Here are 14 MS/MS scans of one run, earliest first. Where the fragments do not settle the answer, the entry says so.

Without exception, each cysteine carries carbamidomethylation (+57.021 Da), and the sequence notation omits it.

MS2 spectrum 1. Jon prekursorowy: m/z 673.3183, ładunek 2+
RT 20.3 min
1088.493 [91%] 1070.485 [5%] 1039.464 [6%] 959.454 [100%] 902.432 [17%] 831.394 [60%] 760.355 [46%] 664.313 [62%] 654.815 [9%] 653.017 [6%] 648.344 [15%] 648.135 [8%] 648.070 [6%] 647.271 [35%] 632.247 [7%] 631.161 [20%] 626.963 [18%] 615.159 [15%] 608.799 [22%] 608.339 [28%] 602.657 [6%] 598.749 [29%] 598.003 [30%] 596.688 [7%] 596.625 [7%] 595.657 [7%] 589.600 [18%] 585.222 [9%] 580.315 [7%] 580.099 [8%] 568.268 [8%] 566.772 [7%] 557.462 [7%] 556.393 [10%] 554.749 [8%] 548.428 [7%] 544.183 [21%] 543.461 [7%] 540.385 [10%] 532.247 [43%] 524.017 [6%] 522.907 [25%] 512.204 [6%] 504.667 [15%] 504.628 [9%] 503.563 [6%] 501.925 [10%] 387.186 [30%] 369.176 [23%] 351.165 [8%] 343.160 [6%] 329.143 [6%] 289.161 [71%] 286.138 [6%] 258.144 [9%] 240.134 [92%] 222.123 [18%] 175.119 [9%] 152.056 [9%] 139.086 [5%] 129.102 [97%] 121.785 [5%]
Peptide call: EKEGAALDQDNR (99%)
Error: -3.7 ppm; Taxon: Mus musculus
Peak identities: 175.119 = y1 | 240.134 = b2-H2O | 258.144 = b2 | 289.161 = y2 | 329.143 = EGAA internal | 369.176 = b3-H2O | 387.186 = b3 | 532.247 = y4 | 568.268 = b6-H2O | 608.799 = y11(2+) | 647.271 = y5 | 664.313 = p-H2O(2+) | 760.355 = y6 | 831.394 = y7 | 902.432 = y8 | 959.454 = y9 | 1039.464 = b10-H2O | 1070.485 = y10-H2O | 1088.493 = y10

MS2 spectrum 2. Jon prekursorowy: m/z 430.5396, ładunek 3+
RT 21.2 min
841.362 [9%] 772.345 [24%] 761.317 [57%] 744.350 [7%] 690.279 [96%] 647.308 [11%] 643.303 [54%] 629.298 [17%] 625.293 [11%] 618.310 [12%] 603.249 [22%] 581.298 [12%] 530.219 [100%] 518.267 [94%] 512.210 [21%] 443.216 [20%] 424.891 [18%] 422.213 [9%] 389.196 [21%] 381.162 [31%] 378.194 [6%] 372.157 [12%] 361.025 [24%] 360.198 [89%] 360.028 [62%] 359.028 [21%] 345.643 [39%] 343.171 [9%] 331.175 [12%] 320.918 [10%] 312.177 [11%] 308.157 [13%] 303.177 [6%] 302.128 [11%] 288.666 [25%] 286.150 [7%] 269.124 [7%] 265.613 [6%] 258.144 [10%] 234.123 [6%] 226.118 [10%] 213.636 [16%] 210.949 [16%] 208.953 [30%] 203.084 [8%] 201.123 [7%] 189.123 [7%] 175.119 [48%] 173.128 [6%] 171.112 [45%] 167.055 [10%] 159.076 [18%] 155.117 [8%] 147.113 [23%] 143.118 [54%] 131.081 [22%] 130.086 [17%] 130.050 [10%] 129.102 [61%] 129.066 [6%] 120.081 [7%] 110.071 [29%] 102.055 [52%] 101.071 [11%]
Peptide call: EREDLESAGQR (99%)
Error: -2.9 ppm; Taxon: Mus musculus
Peak identities: 101.071 = Imm-Q | 102.055 = a1 | 175.119 = y1 | 265.613 = b4(2+) | 269.124 = b2-NH3 | 286.150 = b2 | 303.177 = y2 | 343.171 = y3-NH3 | 360.198 = y3 | 512.210 = b4-H2O | 518.267 = y5 | 530.219 = b4 | 625.293 = b5-H2O | 629.298 = y6-H2O | 643.303 = b5 | 647.308 = y6 | 744.350 = a6 | 772.345 = b6 | 841.362 = b7-H2O

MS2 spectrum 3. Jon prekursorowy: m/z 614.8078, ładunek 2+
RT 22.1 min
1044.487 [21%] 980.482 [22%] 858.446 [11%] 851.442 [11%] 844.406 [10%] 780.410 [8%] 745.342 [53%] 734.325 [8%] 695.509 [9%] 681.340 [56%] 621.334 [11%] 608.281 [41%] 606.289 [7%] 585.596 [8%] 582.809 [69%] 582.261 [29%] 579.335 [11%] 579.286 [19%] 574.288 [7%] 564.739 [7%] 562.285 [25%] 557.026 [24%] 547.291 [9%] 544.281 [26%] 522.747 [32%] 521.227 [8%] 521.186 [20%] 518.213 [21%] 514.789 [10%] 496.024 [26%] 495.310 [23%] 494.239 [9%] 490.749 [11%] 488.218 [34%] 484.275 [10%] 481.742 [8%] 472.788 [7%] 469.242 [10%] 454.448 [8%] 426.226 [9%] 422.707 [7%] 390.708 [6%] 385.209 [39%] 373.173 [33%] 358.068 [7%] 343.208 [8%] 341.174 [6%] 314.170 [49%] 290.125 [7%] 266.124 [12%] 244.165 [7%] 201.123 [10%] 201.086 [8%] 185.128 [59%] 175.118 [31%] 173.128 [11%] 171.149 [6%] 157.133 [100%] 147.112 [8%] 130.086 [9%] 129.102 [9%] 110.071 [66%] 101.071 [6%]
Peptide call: AIEAVHNTAM(ox)R (99%)
Error: -1.6 ppm; Taxon: Mus musculus
Peak identities: 110.071 = Imm-H | 157.133 = a2 | 175.118 = y1 | 185.128 = b2 | 201.086 = EA internal | 314.170 = b3 | 341.174 = y6-CH4SO(2+) | 373.173 = y6(2+) | 385.209 = b4 | 390.708 = y7-CH4SO(2+) | 422.707 = y7(2+) | 484.275 = b5 | 490.749 = y9-CH4SO(2+) | 494.239 = y4 | 522.747 = y9(2+) | 544.281 = y5-CH4SO | 547.291 = y10-CH4SO(2+) | 579.286 = y10(2+) | 582.809 = p-CH4SO(2+) | 606.289 = p-NH3(2+) | 608.281 = y5 | 621.334 = b6 | 681.340 = y6-CH4SO | 745.342 = y6 | 780.410 = y7-CH4SO | 844.406 = y7 | 851.442 = y8-CH4SO | 980.482 = y9-CH4SO | 1044.487 = y9

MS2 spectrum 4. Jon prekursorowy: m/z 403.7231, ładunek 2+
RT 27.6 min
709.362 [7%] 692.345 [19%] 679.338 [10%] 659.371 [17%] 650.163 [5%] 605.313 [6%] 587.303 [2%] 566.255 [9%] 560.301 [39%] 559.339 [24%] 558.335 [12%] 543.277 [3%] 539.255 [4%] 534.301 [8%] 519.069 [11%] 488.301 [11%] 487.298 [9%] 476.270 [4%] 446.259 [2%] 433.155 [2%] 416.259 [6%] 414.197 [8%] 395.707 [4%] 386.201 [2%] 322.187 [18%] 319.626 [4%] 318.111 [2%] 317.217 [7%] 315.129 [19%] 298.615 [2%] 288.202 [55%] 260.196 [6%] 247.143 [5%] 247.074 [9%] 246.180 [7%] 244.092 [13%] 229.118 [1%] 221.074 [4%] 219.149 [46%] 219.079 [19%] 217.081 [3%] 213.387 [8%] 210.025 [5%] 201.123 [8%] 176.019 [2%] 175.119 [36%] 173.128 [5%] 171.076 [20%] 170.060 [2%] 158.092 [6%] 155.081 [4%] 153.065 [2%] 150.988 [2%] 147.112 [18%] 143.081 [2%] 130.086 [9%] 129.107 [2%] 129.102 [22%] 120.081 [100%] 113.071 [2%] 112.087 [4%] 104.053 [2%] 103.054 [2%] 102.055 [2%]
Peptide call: FVNEAVK (99%)
Error: -2.2 ppm; Taxon: Mus musculus
Peak identities: 102.055 = Imm-E | 120.081 = Imm-F | 129.102 = y1-H2O | 130.086 = y1-NH3 | 147.112 = y1 | 219.149 = a2 | 246.180 = y2 | 247.143 = b2 | 315.129 = NEA internal | 317.217 = y3 | 414.197 = VNEA internal | 446.259 = y4 | 543.277 = y5-NH3 | 560.301 = y5 | 659.371 = y6
Probably co-isolated: DMAAAAVR [z=2] - 175.119 = y1 | 247.074 = b2 | 318.111 = b3 | 416.259 = y4 | 487.298 = y5 | 558.335 = y6

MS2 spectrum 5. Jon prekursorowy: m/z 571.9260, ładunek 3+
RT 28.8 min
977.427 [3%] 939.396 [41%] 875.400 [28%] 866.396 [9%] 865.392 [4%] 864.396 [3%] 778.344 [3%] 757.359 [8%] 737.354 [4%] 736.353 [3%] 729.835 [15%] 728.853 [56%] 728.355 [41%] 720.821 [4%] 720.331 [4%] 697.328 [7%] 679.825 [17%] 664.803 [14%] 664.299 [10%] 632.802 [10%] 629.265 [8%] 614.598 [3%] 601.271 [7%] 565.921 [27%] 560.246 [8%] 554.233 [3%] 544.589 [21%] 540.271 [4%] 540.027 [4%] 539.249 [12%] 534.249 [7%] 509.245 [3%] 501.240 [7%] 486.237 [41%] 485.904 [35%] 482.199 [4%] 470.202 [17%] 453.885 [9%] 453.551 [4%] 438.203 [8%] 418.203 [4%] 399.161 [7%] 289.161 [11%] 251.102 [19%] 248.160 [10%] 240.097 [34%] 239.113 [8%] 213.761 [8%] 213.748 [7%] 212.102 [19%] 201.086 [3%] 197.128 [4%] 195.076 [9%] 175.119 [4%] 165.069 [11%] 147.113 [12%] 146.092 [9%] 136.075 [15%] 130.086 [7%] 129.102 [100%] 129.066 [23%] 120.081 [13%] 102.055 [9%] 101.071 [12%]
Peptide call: QQEGGFKPNYM(ox)ENR (90%)
Error: -0.9 ppm; Taxon: Mus musculus
Peak identities: 101.071 = a1 | 102.055 = Imm-E | 120.081 = Imm-F | 136.075 = Imm-Y | 175.119 = y1 | 239.113 = b2-H2O | 240.097 = b2-NH3 | 289.161 = y2 | 418.203 = y3 | 438.203 = y7-CH4SO(2+) | 470.202 = y7(2+) | 482.199 = b5-H2O | 501.240 = y4-CH4SO | 534.249 = y8(2+) | 565.921 = p-H2O(3+) | 629.265 = b6-H2O | 632.802 = y11-CH4SO(2+) | 664.299 = y5-CH4SO | 664.803 = y11(2+) | 757.359 = b7-H2O | 778.344 = y6-CH4SO | 875.400 = y7-CH4SO | 939.396 = y7

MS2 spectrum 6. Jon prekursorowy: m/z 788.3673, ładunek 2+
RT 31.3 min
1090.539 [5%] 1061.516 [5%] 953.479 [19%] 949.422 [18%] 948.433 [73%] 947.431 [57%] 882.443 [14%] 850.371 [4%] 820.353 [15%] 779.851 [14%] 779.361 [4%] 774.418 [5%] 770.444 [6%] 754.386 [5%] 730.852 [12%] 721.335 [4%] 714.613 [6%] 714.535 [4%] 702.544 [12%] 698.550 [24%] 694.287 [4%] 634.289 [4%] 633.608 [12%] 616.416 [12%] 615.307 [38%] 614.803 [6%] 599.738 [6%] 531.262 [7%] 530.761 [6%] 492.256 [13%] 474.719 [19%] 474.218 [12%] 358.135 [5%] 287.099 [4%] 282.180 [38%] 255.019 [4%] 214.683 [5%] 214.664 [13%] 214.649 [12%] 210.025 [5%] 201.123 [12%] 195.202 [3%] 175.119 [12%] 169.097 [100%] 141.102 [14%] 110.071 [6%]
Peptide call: DGGGAQHAQYVGPYR (99%)
Error: -1.6 ppm; Taxon: Mus musculus
Peak identities: 110.071 = Imm-H | 175.119 = y1 | 287.099 = b4 | 358.135 = b5 | 492.256 = y4 | 694.287 = b8 | 730.852 = y14(2+) | 754.386 = y6 | 779.361 = p-H2O(2+) | 779.851 = p-NH3(2+) | 882.443 = y7 | 953.479 = y8 | 1090.539 = y9

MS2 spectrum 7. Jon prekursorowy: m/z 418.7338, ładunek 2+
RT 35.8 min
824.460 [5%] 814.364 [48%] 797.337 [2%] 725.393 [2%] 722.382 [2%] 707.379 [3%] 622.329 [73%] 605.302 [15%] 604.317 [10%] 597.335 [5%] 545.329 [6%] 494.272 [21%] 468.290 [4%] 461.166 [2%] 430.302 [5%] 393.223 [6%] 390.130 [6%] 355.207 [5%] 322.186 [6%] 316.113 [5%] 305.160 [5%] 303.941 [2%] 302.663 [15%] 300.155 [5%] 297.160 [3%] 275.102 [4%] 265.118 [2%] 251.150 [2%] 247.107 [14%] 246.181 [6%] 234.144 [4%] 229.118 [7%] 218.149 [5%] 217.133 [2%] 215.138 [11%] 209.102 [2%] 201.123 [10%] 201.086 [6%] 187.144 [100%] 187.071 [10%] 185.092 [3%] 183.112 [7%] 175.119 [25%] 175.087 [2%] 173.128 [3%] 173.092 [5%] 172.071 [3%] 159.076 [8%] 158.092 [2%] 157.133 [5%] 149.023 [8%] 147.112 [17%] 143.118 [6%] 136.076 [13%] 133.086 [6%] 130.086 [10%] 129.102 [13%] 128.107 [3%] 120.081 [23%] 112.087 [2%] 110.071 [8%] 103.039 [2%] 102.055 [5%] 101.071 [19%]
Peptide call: TIQTAFR (99%)
Error: -2.6 ppm
Peak identities: 101.071 = Imm-Q | 112.087 = Imm-R-NH3 | 120.081 = Imm-F | 158.092 = y1-NH3 | 173.092 = TA internal | 175.119 = y1 | 187.144 = a2 | 215.138 = b2 | 302.663 = y5-H2O(2+) | 305.160 = y2-NH3 | 322.186 = y2 | 393.223 = y3 | 494.272 = y4 | 604.317 = y5-H2O | 605.302 = y5-NH3 | 622.329 = y5

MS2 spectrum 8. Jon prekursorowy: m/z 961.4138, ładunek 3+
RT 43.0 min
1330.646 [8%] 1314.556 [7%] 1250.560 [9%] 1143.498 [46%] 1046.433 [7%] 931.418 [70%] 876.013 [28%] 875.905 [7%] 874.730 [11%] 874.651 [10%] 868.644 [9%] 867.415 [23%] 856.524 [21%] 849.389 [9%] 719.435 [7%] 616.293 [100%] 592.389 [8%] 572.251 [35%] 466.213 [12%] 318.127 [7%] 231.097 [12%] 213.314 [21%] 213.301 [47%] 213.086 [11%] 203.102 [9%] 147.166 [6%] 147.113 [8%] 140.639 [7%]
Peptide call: TESTTTLDSETTSDVGNPDPAM(ox)PGGEEK (90%)
Error: -3.4 ppm; Taxon: Mus musculus
Peak identities: 147.113 = y1 | 203.102 = y3(2+) | 213.086 = b2-H2O | 231.097 = b2 | 318.127 = b3 | 466.213 = y9(2+) | 572.251 = y11(2+) | 616.293 = y6 | 849.389 = b8 | 867.415 = y9-CH4SO | 931.418 = y9 | 1143.498 = y11 | 1250.560 = y13-CH4SO | 1314.556 = y13

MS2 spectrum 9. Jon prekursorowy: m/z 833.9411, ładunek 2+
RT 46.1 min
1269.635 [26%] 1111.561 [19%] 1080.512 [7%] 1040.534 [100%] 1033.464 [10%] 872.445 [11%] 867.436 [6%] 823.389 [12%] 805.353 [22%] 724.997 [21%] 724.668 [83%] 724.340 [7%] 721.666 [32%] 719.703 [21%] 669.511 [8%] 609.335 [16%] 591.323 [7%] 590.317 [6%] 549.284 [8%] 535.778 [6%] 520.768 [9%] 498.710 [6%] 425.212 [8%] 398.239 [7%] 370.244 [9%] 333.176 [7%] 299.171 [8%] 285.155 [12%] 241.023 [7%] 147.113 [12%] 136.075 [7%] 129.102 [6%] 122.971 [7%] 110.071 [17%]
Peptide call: ALGGVGTAPAGGPASAVDAK (90%)
Error: -0.6 ppm; Taxon: Mus musculus
Peak identities: 129.102 = y1-H2O | 147.113 = y1 | 299.171 = b4 | 333.176 = y3 | 370.244 = a5 | 398.239 = b5 | 520.768 = y12(2+) | 590.317 = y6 | 609.335 = b8-H2O | 872.445 = y10 | 1040.534 = y12 | 1111.561 = y13 | 1269.635 = y15

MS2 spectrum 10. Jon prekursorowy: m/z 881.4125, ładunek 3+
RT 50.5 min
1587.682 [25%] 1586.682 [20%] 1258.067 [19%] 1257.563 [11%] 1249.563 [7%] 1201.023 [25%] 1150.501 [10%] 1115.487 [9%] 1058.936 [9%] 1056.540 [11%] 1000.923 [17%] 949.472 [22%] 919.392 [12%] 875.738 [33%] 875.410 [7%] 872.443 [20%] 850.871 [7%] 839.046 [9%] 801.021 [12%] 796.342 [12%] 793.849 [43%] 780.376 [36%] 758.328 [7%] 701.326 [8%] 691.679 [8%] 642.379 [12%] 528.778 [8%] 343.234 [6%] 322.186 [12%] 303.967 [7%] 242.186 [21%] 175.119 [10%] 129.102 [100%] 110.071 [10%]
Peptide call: KLTALDYHNPSGFNCKDETEFR (90%)
Error: -2.8 ppm; Taxon: Mus musculus
Peak identities: 110.071 = Imm-H | 175.119 = y1 | 242.186 = b2 | 322.186 = y2 | 343.234 = b3 | 528.778 = b9(2+) | 642.379 = b6 | 793.849 = y13(2+) | 796.342 = y6 | 801.021 = y20(3+) | 850.871 = y14(2+) | 875.410 = p-H2O(3+) | 875.738 = p-NH3(3+) | 919.392 = y15(2+) | 1000.923 = y16(2+) | 1056.540 = b9 | 1150.501 = y19(2+) | 1201.023 = y20(2+) | 1257.563 = y21(2+) | 1258.067 = y21(2+) M+1 | 1586.682 = y13 | 1587.682 = y13 M+1

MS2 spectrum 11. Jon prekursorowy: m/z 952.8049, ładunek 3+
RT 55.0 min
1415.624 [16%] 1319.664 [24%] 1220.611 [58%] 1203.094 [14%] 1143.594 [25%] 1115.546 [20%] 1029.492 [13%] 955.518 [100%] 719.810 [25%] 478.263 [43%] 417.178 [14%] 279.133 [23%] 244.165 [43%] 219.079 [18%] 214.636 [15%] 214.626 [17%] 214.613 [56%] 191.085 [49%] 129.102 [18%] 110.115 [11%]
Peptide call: M(ox)APTPIPTRSPSDSSTASTPIAEQIER (60%)
Peak identities: 191.085 = a2 | 219.079 = b2 | 417.178 = b4 | 478.263 = y8(2+) | 955.518 = y8 | 1115.546 = y21(2+) | 1143.594 = y10 | 1220.611 = y23(2+) | 1319.664 = y25(2+)

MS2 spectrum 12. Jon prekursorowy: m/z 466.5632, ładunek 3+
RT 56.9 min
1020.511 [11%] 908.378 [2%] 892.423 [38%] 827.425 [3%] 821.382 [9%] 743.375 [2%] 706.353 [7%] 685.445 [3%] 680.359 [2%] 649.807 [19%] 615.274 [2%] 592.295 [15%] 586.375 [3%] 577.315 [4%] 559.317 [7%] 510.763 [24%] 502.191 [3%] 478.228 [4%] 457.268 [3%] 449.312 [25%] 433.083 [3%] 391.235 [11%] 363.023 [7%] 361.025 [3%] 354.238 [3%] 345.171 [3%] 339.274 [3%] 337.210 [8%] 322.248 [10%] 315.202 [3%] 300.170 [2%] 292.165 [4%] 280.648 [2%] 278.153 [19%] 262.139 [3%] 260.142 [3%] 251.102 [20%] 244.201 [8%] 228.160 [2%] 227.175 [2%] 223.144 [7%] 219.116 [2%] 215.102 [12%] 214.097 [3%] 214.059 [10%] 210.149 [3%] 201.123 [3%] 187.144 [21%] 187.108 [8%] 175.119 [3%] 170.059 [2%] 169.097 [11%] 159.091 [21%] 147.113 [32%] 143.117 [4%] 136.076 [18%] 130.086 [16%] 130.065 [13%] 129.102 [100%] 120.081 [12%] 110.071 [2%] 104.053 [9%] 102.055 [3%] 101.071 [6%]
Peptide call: VDYKADEWLMK (99%)
Error: -1.4 ppm
Peak identities: 102.055 = Imm-E | 104.053 = Imm-M | 129.102 = y1-H2O | 130.086 = y1-NH3 | 136.076 = Imm-Y | 147.113 = y1 | 159.091 = Imm-W | 187.108 = a2 | 215.102 = b2 | 260.142 = y2-H2O | 278.153 = y2 | 280.648 = y4-NH3(2+) | 292.165 = YK internal | 300.170 = WL internal | 345.171 = y5-NH3(2+) | 391.235 = y3 | 478.228 = DYKA internal | 502.191 = ADEW internal | 510.763 = y8(2+) | 577.315 = y4 | 592.295 = y9(2+) | 649.807 = y10(2+) | 706.353 = y5 | 892.423 = y7 | 1020.511 = y8

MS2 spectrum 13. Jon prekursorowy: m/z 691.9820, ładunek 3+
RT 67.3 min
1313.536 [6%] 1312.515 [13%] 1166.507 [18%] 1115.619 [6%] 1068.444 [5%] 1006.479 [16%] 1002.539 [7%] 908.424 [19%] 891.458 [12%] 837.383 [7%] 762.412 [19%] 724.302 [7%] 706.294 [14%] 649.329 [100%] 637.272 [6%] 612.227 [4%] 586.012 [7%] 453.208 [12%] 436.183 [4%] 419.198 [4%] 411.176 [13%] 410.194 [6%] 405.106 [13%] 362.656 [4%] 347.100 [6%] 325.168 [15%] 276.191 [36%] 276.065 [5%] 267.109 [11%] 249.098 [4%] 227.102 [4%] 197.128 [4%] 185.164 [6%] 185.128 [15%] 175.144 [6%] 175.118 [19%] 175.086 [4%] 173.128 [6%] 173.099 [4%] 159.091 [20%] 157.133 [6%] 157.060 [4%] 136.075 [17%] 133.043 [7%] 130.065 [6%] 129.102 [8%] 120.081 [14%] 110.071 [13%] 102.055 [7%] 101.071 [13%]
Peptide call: HSWPESLACDELPVYDR (99%)
Error: -1.0 ppm
Peak identities: 102.055 = Imm-E | 110.071 = Imm-H | 133.043 = Imm-C(cam) | 136.075 = Imm-Y | 157.133 = LA-CO internal | 159.091 = Imm-W | 175.118 = y1 | 185.128 = LA internal | 197.128 = PV internal | 227.102 = PE internal | 276.065 = CD internal | 325.168 = y5(2+) | 347.100 = ACD internal | 362.656 = b6(2+) | 405.106 = CDE internal | 410.194 = b7-H2O(2+) | 411.176 = b3 | 419.198 = b7(2+) | 436.183 = y3-NH3 | 453.208 = y3 | 637.272 = b5 | 649.329 = y5 | 706.294 = b6-H2O | 724.302 = b6 | 762.412 = y6 | 837.383 = b7 | 891.458 = y7 | 908.424 = b8 | 1006.479 = y8 | 1068.444 = b9 | 1166.507 = y9 | 1312.515 = b11

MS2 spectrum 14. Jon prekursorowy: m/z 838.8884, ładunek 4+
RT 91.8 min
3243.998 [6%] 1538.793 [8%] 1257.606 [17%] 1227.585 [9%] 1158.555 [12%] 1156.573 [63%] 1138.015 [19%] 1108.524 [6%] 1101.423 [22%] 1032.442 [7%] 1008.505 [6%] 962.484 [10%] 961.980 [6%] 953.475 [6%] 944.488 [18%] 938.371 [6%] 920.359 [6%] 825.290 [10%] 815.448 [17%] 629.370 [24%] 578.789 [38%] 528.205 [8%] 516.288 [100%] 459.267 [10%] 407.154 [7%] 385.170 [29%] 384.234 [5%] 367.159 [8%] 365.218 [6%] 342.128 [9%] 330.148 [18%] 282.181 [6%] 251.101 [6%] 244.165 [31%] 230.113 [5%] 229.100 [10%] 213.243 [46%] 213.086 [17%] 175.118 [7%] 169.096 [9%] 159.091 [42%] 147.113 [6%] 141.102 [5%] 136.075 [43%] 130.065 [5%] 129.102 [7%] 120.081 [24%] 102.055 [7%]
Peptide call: SDSYQEDIYPMTPGTEPALTPDEWLGGINR (90%)
Error: +0.1 ppm; Taxon: Mus musculus
Peak identities: 102.055 = Imm-E | 136.075 = Imm-Y | 141.102 = PA-CO internal | 159.091 = Imm-W | 169.096 = PA internal | 175.118 = y1 | 213.086 = PD internal | 229.100 = PM internal | 251.101 = SY internal | 282.181 = PAL internal | 330.148 = PMT internal | 342.128 = PDE internal | 384.234 = y3-H2O | 385.170 = PGTE internal | 459.267 = y4 | 516.288 = y5 | 528.205 = PDEW internal | 578.789 = y10(2+) | 629.370 = y6 | 815.448 = y7 | 825.290 = b7 | 920.359 = b8-H2O | 938.371 = b8 | 944.488 = y8 | 953.475 = y18-NH3(2+) | 961.980 = y18(2+) | 962.484 = y18(2+) M+1 | 1101.423 = b9 | 1156.573 = y10 | 1257.606 = y11 | 1538.793 = y14

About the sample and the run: This sample is of Mus musculus origin. Experimental condition: material: brain lysate; extract: RNA pulldown eluate (biotin elution). Protease: trypsin. Note that the instrument was Q Exactive HF.